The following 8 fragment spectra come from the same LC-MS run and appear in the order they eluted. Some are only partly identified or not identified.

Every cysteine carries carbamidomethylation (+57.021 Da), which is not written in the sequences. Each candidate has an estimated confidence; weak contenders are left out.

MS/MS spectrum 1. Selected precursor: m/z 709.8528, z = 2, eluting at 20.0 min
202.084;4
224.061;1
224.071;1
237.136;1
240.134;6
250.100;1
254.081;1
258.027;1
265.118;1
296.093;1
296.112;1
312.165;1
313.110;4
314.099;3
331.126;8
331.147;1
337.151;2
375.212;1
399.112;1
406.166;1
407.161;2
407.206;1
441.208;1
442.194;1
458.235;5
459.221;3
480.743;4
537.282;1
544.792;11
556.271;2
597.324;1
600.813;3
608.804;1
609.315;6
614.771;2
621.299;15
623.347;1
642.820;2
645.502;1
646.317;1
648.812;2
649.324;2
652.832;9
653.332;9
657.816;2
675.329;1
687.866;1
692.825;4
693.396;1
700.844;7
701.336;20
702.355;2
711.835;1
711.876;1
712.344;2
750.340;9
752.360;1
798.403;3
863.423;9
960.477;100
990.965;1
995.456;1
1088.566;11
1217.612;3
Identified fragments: 202.084 -> b2 | 312.165 -> y3-NH3 | 313.110 -> b3-H2O | 314.099 -> b3-NH3 | 331.126 -> b3 | 441.208 -> b4-H2O | 442.194 -> b4-NH3 | 458.235 -> y4 | 459.221 -> b4 | 480.743 -> y8++ | 544.792 -> y9++ | 556.271 -> b5 | 609.315 -> y10++ | 621.299 -> y5 | 652.832 -> y11++ | 653.332 -> y11++ 13C | 700.844 -> prec-H2O++ | 701.336 -> prec-NH3++ | 798.403 -> b7 | 863.423 -> y7 | 960.477 -> y8 | 1088.566 -> y9 | 1217.612 -> y10
Potential peptides:
- NSEKPVE[Methyl]YEGPR (prob. 50%)

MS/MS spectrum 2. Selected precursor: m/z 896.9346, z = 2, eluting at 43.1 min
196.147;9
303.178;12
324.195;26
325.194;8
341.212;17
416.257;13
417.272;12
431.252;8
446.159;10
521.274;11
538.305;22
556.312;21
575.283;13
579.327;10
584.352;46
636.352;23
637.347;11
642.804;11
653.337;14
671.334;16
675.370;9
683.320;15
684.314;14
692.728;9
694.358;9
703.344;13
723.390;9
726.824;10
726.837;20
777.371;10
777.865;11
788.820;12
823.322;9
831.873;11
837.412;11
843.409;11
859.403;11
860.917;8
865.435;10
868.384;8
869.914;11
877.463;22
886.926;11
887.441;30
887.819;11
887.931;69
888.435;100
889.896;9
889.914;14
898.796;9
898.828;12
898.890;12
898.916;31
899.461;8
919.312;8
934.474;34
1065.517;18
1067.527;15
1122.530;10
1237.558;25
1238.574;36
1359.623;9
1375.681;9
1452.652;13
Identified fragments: 303.178 -> y2 | 324.195 -> b3-NH3 | 341.212 -> b3 | 416.257 -> y3 | 575.283 -> int PGSGYI | 579.327 -> y4 | 636.352 -> y5 | 694.358 -> b7-H2O | 723.390 -> y6 | 726.837 -> y14++ | 859.403 -> b8 | 877.463 -> y8 | 887.931 -> prec-H2O++ | 888.435 -> prec-NH3++ | 934.474 -> y9 | 1359.623 -> b14-H2O | 1452.652 -> y14
Potential peptides:
- QIVAQN[Deamidated]GM[Oxidation]GPGSGYIQR (prob. 90%)
- QIVAQ[Deamidated]NGM[Oxidation]GPGSGYIQR (prob. 10%)
Mods: deamidation on N6 and oxidation on M8
Theoretical neutral mass: 1791.8574 Da
Matched intensity: 39%
Cleavages seen: 8 of 16

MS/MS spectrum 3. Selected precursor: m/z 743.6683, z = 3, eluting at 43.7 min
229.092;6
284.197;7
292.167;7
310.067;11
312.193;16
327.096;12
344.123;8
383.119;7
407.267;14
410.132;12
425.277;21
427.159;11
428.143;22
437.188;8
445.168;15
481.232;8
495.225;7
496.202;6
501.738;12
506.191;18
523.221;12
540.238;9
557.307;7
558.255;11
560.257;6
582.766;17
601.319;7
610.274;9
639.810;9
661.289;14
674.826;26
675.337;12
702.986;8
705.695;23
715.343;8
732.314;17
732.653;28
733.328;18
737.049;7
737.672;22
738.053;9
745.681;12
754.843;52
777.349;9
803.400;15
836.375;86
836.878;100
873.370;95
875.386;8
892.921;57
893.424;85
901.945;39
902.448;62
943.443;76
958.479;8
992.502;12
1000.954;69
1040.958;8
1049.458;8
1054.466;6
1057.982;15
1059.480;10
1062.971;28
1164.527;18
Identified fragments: no assignments
Potential peptides: unknown

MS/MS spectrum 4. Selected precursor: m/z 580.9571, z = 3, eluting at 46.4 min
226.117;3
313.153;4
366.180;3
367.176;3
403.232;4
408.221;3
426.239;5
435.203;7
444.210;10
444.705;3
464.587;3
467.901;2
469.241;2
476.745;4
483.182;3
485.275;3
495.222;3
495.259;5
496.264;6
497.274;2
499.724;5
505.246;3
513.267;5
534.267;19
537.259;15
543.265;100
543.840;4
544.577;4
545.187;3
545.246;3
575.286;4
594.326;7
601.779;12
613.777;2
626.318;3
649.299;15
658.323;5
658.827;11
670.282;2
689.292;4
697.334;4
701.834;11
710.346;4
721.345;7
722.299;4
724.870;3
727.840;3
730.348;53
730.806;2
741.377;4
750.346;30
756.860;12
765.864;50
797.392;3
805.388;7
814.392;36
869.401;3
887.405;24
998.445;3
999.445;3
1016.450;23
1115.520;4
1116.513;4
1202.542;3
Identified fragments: no assignments
Potential peptides: unidentified

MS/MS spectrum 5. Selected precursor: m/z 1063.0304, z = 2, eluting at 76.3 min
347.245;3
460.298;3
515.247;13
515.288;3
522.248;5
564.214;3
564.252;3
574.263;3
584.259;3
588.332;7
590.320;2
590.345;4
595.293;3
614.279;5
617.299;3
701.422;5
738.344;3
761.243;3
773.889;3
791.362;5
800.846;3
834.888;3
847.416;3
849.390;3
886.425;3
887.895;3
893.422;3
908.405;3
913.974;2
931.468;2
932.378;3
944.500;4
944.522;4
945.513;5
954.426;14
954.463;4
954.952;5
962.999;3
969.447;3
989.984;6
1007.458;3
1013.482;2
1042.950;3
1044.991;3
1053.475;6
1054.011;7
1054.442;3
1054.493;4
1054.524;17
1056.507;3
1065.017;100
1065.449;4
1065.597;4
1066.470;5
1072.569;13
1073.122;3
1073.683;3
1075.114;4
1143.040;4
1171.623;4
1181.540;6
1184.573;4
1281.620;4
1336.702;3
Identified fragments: 515.247 -> b5 | 588.332 -> y5 | 701.422 -> y6 | 791.362 -> b7 | 944.500 -> y8 | 954.426 -> b8 | 954.463 -> b16++ | 989.984 -> b17++ | 1013.482 -> y17++ | 1053.475 -> b9 | 1054.011 -> prec-H2O++ | 1054.524 -> prec-NH3++ | 1072.569 -> y9 | 1171.623 -> y10 | 1181.540 -> b10
Potential peptides:
- VKDGN[Deamidated]FEYVQNEIEQLAK (prob. 95%)
Mods: deamidation on N5
Theoretical neutral mass: 2124.0375 Da
Matched intensity: 30%
Cleavages seen: 10 of 17

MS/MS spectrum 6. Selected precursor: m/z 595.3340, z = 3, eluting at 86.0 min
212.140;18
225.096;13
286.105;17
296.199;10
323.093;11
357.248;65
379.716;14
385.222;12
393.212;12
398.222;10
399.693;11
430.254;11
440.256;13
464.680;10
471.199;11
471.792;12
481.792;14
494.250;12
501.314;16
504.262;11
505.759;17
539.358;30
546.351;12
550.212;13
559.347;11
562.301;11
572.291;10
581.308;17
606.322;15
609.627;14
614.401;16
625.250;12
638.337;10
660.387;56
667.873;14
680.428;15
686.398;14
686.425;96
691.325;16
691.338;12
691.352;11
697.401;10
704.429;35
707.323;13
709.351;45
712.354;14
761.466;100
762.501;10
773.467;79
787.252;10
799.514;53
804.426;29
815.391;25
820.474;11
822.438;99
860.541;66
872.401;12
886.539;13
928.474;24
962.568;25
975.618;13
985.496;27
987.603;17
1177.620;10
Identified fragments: 357.248 -> y3 | 481.792 -> y8++ | 539.358 -> y5 | 562.301 -> b5-H2O | 686.425 -> y6 | 691.338 -> b6-H2O | 709.351 -> b6 | 799.514 -> y7 | 804.426 -> b7-H2O | 822.438 -> b7 | 962.568 -> y8 | 985.496 -> b8
Potential peptides:
- IHSLEEIYLFS[Dehydrated]LPIK (prob. 40%)

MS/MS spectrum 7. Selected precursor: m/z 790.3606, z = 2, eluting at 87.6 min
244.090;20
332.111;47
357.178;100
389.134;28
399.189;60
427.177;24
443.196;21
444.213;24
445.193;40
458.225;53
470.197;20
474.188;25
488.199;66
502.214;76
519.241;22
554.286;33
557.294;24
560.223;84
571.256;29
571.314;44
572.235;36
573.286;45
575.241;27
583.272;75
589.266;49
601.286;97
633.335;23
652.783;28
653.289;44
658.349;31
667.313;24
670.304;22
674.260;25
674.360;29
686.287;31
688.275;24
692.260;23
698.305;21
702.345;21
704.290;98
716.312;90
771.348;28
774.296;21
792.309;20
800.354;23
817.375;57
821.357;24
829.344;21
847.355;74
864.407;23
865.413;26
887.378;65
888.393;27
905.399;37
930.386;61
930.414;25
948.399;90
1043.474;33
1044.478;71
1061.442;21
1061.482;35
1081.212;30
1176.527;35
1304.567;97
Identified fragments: 332.111 -> int SDE | 357.178 -> int LNE | 445.193 -> int SDEL | 458.225 -> int TLNE | 488.199 -> b5 | 502.214 -> y5-NH3 | 519.241 -> y5 | 573.286 -> a6 | 583.272 -> b6-H2O | 601.286 -> b6 | 698.305 -> b7-H2O | 716.312 -> b7 | 829.344 -> b8-H2O | 847.355 -> b8 | 864.407 -> y8 | 930.386 -> b9-H2O | 948.399 -> b9 | 1043.474 -> b10-H2O | 1061.482 -> b10 | 1304.567 -> b12
Potential peptides:
- GVSDELDMTLNELSG (prob. 99%)
Mods: none
Theoretical neutral mass: 1578.7083 Da
Matched intensity: 44%
Cleavages seen: 7 of 14

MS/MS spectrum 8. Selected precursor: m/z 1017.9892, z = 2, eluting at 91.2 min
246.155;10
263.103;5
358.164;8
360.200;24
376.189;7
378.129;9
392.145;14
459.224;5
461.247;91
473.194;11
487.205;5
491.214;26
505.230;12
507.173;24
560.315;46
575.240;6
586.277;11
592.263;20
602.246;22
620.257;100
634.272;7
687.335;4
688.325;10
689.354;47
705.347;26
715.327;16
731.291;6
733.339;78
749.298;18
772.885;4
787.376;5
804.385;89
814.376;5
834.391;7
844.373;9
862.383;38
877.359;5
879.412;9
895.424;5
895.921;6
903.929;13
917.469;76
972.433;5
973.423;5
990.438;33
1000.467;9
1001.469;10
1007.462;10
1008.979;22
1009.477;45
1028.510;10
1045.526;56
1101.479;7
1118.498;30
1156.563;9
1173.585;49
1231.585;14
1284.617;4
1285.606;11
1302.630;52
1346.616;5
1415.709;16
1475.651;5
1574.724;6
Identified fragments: no assignments
Potential peptides: unassigned

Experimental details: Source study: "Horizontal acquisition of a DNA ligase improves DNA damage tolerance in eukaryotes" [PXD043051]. Origin (species): Adineta vaga. Recorded for this sample: material: whole animal soluble protein extract. For digestion, trypsin was used. Mass spectrometer used: timsTOF Pro.